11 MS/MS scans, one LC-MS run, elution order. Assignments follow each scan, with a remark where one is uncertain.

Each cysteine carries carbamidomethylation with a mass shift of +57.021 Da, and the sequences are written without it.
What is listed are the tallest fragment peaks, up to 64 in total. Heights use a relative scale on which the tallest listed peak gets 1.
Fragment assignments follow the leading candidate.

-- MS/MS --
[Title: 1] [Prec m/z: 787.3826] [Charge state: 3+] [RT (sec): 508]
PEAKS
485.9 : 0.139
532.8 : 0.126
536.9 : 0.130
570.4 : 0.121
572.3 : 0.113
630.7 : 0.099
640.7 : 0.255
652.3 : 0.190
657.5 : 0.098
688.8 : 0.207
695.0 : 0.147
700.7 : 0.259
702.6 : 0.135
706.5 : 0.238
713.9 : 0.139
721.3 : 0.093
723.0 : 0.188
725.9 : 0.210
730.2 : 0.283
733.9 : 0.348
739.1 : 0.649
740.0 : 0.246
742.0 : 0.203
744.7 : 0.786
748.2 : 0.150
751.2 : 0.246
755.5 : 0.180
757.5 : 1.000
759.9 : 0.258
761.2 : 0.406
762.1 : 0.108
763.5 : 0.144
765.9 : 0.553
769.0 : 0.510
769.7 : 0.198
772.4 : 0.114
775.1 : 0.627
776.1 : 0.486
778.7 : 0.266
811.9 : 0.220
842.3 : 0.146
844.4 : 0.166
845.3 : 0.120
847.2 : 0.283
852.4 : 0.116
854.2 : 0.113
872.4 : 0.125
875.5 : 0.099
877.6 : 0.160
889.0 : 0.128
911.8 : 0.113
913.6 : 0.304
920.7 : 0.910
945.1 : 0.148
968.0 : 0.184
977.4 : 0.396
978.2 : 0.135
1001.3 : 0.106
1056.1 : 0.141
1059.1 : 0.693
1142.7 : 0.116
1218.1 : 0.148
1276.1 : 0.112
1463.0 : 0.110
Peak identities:
  570.4 y5
  657.5 y6 +S
  842.3 y8 +GK
  1142.7 y12
  572.3 y12²⁺
  640.7 y13²⁺ +H
  688.8 y14²⁺ +P
  757.5 y15²⁺ +H
  872.4 y17²⁺ +ND
  920.7 y18²⁺ +P
  977.4 y19²⁺ +N
  652.3 y19³⁺
  1059.1 y20²⁺ +M[+31.9898]
  706.5 y20³⁺
  847.2 b8
  759.9 b15²⁺
  852.4 b17²⁺ +GK
  1001.3 b20²⁺ +SPI
  739.1 b22³⁺ +GR
Best match: GSVM[+31.9898]NPNDHPHGGGEGKSPIGRK
Estimated confidence: 0.90
Competing matches: none in contention
Monoisotopic mass: 2359.1087 Da; Cleavages seen: 13 of 22; Residues the ladder does not order: G1-V3, N7-D8, G12-E15, G16-K17, P19-I20, G21-R22

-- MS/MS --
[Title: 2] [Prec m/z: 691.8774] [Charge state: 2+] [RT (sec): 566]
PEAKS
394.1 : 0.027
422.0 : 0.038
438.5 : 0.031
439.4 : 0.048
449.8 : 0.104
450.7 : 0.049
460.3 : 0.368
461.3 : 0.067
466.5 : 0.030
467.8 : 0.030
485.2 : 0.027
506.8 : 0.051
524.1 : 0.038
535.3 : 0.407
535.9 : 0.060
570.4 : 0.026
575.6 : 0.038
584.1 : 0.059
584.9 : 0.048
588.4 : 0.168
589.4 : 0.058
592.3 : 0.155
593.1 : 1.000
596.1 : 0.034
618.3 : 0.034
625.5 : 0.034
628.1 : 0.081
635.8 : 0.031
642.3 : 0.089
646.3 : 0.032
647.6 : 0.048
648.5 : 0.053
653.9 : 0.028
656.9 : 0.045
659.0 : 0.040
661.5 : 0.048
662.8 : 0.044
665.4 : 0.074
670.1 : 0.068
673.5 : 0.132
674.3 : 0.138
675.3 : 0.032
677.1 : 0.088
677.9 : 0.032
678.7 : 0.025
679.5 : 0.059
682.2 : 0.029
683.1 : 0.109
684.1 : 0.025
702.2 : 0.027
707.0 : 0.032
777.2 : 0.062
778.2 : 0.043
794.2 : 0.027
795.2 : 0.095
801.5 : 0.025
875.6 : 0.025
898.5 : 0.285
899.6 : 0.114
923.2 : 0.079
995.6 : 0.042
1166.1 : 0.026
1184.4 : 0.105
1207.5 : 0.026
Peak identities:
  460.3 y4
  588.4 y5 +K
  801.5 y7 +NV
  898.5 y8 +P
  449.8 y8²⁺
  535.3 y10²⁺ +GN
  1184.4 y11 +N[+0.9840]
  593.1 y11²⁺
  642.3 y12²⁺ +V
  485.2 b5
  795.2 b8 +PNV
  777.2 b8-H2O
  683.1 p-H2O²⁺
  461.3 y4 M+1
  589.4 y5 M+1
  899.6 y8 M+1
Best match: VVN[+0.9840]GNPNVKPSTR
Estimated confidence: 0.95
Competing matches: none in contention
Monoisotopic mass: 1381.7314 Da; Cleavages seen: 7 of 12; Residues the ladder does not order: G4-N5, N7-V8, P10-R13

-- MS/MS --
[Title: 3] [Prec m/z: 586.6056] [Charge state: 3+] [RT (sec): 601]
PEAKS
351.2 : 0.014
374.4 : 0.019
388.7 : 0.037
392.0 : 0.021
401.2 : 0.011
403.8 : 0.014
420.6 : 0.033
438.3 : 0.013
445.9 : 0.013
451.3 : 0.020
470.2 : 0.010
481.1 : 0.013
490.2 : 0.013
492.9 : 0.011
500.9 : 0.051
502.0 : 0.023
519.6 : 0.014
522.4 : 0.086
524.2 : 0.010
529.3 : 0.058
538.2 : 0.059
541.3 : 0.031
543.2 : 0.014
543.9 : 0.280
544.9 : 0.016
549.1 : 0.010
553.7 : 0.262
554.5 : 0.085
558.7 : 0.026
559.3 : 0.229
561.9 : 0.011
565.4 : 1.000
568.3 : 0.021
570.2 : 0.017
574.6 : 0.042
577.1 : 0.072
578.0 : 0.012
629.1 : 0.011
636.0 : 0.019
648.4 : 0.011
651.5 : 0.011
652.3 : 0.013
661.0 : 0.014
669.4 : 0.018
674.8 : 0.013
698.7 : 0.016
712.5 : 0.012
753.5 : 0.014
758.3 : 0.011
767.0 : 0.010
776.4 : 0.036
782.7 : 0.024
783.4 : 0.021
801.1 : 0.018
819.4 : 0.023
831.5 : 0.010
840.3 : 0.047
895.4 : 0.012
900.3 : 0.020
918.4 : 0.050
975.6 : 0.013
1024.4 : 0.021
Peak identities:
  783.4 y6
  840.3 y7 +G
  420.6 y7²⁺
  543.9 y14³⁺
  819.4 b7
  918.4 b8 +V
  553.7 b10²⁺ +GM
Best match: ELRDM[+15.9949]TGVGMM[+31.9898]DAKR
Estimated confidence: 0.80
Competing matches: none in contention

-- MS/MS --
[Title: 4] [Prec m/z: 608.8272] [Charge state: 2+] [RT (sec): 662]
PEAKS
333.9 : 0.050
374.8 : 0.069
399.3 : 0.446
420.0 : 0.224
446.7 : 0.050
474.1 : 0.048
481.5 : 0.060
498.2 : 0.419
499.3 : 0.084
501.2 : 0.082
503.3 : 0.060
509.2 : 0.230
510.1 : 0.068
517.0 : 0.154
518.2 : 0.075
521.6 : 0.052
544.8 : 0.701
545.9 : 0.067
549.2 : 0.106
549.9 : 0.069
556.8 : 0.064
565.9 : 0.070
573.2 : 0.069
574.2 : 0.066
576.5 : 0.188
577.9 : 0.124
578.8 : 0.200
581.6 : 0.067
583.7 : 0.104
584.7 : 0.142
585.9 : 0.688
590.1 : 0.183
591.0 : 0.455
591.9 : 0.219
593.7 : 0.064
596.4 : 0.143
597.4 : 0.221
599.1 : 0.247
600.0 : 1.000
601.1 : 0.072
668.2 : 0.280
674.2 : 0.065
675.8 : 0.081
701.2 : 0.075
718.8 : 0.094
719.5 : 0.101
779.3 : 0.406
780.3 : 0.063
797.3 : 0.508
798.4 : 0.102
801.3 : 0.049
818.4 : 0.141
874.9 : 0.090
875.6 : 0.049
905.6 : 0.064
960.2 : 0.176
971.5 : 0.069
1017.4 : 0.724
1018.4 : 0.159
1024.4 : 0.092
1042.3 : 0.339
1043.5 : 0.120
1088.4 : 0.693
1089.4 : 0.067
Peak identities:
  498.2 y4
  597.4 y5 +V
  668.2 y6 +A
  797.3 y7 +T[+27.9949]
  960.2 y8 +Y
  1017.4 y9 +G
  509.2 y9²⁺
  1088.4 y10 +A
  544.8 y10²⁺
  420.0 b4
  549.2 b5 +T[+27.9949]
  719.5 b7 +AV
  818.4 b8 +V
  1042.3 b10 +SH
  701.2 b7-H2O
  801.3 b8-NH3
  1024.4 b10-H2O
  399.3 y3 or y7²⁺
  600.0 p-H2O²⁺
  499.3 y4 M+1
  798.4 y7 M+1
  1018.4 y9 M+1
  1043.5 b10 M+1
  1089.4 y10 M+1
Best match: KAGYT[+27.9949]AVVSHR
Estimated confidence: 0.90
Competing matches: none in contention
Monoisotopic mass: 1215.6360 Da; Cleavages seen: 9 of 10; Residues the ladder does not order: S9-H10

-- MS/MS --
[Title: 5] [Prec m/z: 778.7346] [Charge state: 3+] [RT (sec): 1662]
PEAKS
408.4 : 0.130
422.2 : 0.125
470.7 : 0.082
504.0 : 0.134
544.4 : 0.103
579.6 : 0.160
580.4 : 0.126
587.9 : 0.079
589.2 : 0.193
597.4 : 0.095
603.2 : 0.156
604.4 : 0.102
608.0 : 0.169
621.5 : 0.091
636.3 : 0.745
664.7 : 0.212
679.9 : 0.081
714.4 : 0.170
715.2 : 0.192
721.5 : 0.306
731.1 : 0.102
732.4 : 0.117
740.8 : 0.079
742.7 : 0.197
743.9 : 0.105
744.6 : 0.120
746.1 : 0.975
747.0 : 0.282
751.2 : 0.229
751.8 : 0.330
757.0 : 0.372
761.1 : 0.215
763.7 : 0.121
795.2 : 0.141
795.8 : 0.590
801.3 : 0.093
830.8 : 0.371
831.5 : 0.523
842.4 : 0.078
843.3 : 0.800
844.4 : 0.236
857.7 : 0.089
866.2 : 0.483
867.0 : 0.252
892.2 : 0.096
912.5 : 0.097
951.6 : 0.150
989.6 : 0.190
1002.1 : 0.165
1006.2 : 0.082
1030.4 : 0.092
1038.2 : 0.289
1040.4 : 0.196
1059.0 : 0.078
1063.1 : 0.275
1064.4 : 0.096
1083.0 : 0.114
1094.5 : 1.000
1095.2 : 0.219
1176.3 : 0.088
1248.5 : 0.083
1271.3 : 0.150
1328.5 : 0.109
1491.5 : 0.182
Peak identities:
  603.2 y6
  892.2 y9 +M[+15.9949]AA
  504.0 y10²⁺ +N
  589.2 y12²⁺ +IG
  1040.4 y20²⁺
  544.4 b9²⁺
  636.3 b11²⁺ +AI
  721.5 b13²⁺ +GN
  795.8 b14²⁺ +M[+15.9949]
  830.8 b15²⁺ +A
  866.2 b16²⁺ +A
  1038.2 b20²⁺
  1094.5 b21²⁺ +I
  842.4 b7-NH3
  732.4 a6
Best match: RVPPM[+31.9898]FVPMAIGNM[+15.9949]AAGNTAIK
Estimated confidence: 0.50
Competing matches: RVPPMFVPM[+31.9898]AIGNM[+15.9949]AAGNTAIK [0.20]; RVPPM[+15.9949]FVPM[+31.9898]AIGNMAAGNTAIK [0.15]
The peaks do not settle the modification site.

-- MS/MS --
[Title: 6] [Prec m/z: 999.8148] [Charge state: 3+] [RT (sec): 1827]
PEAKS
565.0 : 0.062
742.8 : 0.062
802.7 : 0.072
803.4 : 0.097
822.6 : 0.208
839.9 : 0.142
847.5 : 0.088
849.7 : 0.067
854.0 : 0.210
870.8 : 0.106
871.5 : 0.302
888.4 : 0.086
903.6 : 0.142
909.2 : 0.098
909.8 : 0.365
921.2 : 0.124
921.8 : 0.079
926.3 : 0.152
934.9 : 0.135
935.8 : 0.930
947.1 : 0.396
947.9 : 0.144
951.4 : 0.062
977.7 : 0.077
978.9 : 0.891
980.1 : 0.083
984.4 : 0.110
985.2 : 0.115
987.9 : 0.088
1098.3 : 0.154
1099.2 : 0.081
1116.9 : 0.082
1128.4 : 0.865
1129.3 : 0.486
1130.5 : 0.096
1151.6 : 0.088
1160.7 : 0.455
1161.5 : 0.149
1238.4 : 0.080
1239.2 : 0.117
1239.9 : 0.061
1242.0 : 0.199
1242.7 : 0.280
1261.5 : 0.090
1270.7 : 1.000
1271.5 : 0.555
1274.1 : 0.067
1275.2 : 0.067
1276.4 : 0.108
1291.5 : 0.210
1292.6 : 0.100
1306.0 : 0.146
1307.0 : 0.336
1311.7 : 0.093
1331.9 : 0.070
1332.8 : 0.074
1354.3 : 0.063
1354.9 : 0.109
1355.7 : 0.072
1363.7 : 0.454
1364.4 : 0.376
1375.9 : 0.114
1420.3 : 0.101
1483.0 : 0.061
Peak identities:
  803.4 y7
  1128.4 y10 +PID
  565.0 y10²⁺
  1291.5 y11 +Y
  822.6 y14²⁺ +KSH
  1116.9 y19²⁺
  1160.7 y20²⁺ +S
  1242.0 y21²⁺ +Y
  1270.7 y22²⁺ +G
  847.5 y22³⁺
  1306.0 y23²⁺ +A
  1363.7 y24²⁺ +D
  909.8 y24³⁺
  1420.3 y25²⁺ +I
  947.1 y25³⁺
  854.0 b16²⁺
  935.8 b17²⁺ +Y
  984.4 b18²⁺ +P
  1276.4 b23²⁺
  1311.7 b24²⁺ +A
  1375.9 b25²⁺ +Q
  1151.6 y20-H2O²⁺
  1129.3 y10 M+1
  1292.6 y11 M+1
Best match: SAIDAGYSS[+27.9949]VM[+15.9949]IDKSHYPIDENIAQTK
Estimated confidence: 0.50
Competing matches: SAIDAGYS[+27.9949]SVM[+15.9949]IDKSHYPIDENIAQTK [0.25]; SAIDAGYSSVM[+15.9949]IDKS[+27.9949]HYPIDENIAQTK [0.10]
The peaks do not settle the modification site.

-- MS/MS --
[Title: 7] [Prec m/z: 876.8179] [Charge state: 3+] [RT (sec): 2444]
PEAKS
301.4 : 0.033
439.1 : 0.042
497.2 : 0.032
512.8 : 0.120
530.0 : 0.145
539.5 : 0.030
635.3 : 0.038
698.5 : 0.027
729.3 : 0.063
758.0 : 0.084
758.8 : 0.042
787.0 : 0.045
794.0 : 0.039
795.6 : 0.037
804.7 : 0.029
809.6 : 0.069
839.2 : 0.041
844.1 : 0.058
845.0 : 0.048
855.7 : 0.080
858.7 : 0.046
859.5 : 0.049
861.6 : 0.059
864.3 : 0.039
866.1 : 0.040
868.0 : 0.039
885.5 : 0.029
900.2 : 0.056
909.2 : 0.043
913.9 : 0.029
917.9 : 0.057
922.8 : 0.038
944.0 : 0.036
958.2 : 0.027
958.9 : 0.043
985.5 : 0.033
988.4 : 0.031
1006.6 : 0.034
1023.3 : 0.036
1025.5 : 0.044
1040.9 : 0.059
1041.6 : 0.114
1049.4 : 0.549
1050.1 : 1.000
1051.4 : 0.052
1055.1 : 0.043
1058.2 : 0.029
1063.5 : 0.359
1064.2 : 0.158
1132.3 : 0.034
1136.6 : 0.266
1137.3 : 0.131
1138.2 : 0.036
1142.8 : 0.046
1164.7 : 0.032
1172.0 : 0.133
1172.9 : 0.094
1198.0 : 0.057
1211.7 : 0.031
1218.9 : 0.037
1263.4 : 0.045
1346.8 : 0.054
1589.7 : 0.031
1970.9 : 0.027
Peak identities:
  530.0 y5
  512.8 y9²⁺
  1136.6 y10 +I
  809.6 y15²⁺
  866.1 y16²⁺ +I
  958.9 y18²⁺ +AN
  1063.5 y20²⁺ +PL
  985.5 b19²⁺
  1050.1 b20²⁺ +E
  1164.7 b22²⁺ +TK
  1346.8 y12-H2O
Best match: IGNAM[+15.9949]PLANIPVGT[+27.9949]VIHNIETKPGK
Estimated confidence: 0.80
Competing matches: none in contention

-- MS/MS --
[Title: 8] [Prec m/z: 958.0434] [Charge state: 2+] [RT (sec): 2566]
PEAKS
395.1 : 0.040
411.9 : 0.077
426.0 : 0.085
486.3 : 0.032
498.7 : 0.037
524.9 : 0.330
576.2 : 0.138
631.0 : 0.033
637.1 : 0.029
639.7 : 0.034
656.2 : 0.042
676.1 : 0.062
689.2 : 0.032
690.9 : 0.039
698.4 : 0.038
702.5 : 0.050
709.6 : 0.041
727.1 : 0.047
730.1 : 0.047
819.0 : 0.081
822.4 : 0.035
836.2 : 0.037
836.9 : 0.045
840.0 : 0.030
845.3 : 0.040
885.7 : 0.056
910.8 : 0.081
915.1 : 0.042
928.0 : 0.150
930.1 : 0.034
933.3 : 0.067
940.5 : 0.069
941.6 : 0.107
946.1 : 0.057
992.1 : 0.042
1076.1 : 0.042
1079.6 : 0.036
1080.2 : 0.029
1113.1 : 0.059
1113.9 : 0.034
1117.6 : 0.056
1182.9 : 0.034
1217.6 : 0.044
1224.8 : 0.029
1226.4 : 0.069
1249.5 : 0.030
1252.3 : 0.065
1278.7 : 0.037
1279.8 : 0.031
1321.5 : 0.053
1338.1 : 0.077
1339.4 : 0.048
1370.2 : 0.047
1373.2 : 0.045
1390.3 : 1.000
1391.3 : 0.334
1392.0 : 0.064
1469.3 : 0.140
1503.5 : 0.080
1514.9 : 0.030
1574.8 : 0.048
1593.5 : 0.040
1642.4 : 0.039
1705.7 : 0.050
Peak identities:
  576.2 y5
  689.2 y6 +I
  1390.3 y12
  1503.5 y13 +L
  411.9 b4
  524.9 b5 +L
  836.2 b8 +PTI
  1226.4 b11 +NYL
  1339.4 b12 +I
  395.1 b4-NH3
  819.0 b8-NH3
  933.3 b9-NH3
  1321.5 b12-H2O
  1391.3 y12 M+1
Best match: IVQALPTINYLIENN[+0.9840]AK
Estimated confidence: 0.50
Competing matches: IVQALPTINYLIEN[+0.9840]NAK [0.45]
The peaks do not settle the modification site.

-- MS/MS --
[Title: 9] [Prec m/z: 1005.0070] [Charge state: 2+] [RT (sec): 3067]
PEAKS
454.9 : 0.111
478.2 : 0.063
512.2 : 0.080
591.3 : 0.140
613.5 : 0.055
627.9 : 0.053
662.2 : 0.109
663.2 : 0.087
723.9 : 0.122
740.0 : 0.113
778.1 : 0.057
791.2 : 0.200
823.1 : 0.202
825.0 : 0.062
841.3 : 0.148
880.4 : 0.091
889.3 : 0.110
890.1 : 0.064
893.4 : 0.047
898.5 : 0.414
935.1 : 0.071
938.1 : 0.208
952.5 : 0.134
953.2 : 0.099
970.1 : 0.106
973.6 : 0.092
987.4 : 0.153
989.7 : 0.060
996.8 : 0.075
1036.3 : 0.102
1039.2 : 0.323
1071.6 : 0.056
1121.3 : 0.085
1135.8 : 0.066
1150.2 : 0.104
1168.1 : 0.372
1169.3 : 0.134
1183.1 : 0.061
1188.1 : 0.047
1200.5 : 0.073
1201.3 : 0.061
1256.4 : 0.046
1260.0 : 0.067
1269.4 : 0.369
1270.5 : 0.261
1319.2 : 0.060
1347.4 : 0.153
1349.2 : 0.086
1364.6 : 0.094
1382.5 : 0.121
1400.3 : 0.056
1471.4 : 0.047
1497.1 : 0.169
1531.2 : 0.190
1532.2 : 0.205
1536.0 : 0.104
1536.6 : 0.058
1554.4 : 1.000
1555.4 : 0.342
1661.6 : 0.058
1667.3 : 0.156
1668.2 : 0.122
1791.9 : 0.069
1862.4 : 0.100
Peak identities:
  478.2 y4
  591.3 y5 +I
  662.2 y6 +A
  791.2 y7 +E
  938.1 y8 +F
  1039.2 y9 +T
  1168.1 y10 +E
  1269.4 y11 +T
  1382.5 y12 +L
  1554.4 y14 +GS[+27.9949]
  898.5 y16²⁺ +QI
  454.9 b4
  512.2 b5 +G
  740.0 b7 +S[+27.9949]L
  841.3 b8 +T
  970.1 b9 +E
  1347.4 b12 +TFE
  1862.4 b17
  1536.6 y14-H2O
  889.3 y16-H2O²⁺
  823.1 b8-H2O
  953.2 b9-NH3
  1200.5 b11-H2O
  1400.3 b13-H2O
  1169.3 y10 M+1
  1270.5 y11 M+1
  1555.4 y14 M+1
Best match: VNQIGS[+27.9949]LTETFEAIEMAK
Estimated confidence: 0.90
Competing matches: none in contention
Monoisotopic mass: 2007.9823 Da; Cleavages seen: 13 of 17; Residues the ladder does not order: V1-N2, Q3-I4, E15-A17

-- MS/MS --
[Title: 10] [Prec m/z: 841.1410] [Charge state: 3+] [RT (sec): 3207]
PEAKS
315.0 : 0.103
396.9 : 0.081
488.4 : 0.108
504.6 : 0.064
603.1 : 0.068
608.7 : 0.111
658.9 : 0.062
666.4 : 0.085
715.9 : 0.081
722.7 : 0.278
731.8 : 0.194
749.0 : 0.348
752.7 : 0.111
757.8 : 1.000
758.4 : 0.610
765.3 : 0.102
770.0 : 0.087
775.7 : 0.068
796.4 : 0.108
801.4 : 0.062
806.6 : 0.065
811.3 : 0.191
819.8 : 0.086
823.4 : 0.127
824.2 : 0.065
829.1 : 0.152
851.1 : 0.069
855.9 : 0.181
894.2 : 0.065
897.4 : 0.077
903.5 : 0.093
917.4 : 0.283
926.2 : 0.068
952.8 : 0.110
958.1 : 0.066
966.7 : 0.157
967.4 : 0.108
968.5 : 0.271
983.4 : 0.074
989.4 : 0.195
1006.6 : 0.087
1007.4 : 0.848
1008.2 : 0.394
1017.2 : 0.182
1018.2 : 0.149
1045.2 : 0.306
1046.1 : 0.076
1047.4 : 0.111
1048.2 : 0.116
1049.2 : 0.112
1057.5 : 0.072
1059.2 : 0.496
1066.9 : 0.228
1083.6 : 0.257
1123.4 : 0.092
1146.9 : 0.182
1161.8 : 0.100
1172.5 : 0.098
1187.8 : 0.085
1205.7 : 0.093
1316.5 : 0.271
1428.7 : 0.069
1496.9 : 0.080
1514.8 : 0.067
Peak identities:
  488.4 y4
  801.4 y7 +LVT
  1059.2 y9 +T[+27.9949]E
  1172.5 y10 +L
  1316.5 y12 +GS
  658.9 y12²⁺
  1514.8 y14 +PT
  757.8 y14²⁺
  855.9 y16²⁺ +PV
  983.4 y18²⁺ +RV
  1047.4 y19²⁺ +Q
  1083.6 y20²⁺ +A
  1146.9 y22²⁺ +GA
  765.3 y22³⁺
  811.3 b8
  1007.4 b10 +PV
  1205.7 b12 +PT
  603.1 b12²⁺
  731.8 b15²⁺ +GSL
  796.4 b16²⁺ +T[+27.9949]
  917.4 b18²⁺ +EL
  966.7 b19²⁺ +V
  1017.2 b20²⁺ +T
  1066.9 b21²⁺ +V
  1123.4 b22²⁺ +L
  749.0 y14-H2O²⁺
  989.4 b10-H2O
  666.4 b14-H2O²⁺
  958.1 b19-H2O²⁺
  722.7 y20³⁺ or b15-H2O²⁺
  1008.2 b10 M+1
Best match: LDGAAQRVPVPTGSLT[+27.9949]ELVTVLEK
Estimated confidence: 0.70
Competing matches: LDGAAQRVPVPTGSLTELVT[+27.9949]VLEK [0.15]
The peaks do not settle the modification site.

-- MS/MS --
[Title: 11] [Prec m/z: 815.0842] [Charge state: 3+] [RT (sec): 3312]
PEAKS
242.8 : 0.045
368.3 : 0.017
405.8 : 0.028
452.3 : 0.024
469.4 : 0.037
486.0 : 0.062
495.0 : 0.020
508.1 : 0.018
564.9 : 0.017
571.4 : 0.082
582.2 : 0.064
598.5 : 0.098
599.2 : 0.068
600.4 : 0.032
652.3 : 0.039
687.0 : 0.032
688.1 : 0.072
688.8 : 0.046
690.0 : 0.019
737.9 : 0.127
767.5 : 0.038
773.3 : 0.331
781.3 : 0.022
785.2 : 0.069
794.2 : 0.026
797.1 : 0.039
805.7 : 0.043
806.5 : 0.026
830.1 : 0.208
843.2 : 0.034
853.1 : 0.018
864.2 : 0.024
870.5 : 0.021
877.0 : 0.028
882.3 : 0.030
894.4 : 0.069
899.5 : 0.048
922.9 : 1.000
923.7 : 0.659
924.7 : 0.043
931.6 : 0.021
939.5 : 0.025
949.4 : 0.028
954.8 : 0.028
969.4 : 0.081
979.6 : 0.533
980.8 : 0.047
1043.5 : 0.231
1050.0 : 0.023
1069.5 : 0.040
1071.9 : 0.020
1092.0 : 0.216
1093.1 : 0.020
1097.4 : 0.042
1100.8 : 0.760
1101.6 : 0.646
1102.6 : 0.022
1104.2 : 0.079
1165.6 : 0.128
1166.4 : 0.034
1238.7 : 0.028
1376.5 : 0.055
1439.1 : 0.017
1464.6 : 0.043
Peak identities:
  1097.4 y9
  737.9 y12²⁺ +VYD
  773.3 y13²⁺ +A
  830.1 y14²⁺ +L
  894.4 y15²⁺ +E
  922.9 y16²⁺ +G
  979.6 y17²⁺ +L
  1043.5 y18²⁺ +Q
  1100.8 y19²⁺ +D
  1165.6 y20²⁺ +E
  486.0 b4
  599.2 b5 +L
  785.2 b7 +GE
  969.4 b9 +LA
  781.3 y6-H2O
  598.5 y10-NH3²⁺
  1092.0 y19-H2O²⁺
  582.2 b5-NH3
  571.4 a5
  600.4 b5 M+1
Best match: IEDQLGELAVYDGLKS[+27.9949]FYNLK
Estimated confidence: 0.85
Competing matches: none in contention
Monoisotopic mass: 2442.2319 Da; Cleavages seen: 10 of 20; Residues the ladder does not order: V10-D12, G13-K21

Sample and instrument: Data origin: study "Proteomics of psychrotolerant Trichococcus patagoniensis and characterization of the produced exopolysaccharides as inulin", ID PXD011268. The biological source of the sample is Trichococcus patagoniensis. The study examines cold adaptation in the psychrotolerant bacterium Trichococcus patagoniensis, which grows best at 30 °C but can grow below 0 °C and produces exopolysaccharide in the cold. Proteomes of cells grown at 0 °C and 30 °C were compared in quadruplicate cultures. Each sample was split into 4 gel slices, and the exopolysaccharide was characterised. Sample conditions: strain: DSM 18806T; material: cells; treatment: growth at 0 °C; extract: French press lysate, in-gel tryptic digest; fraction: gel slice c. Cleaved with trypsin. Data were collected with CID fragmentation on LTQ Orbitrap. Fragment tolerance: 0.5 m/z.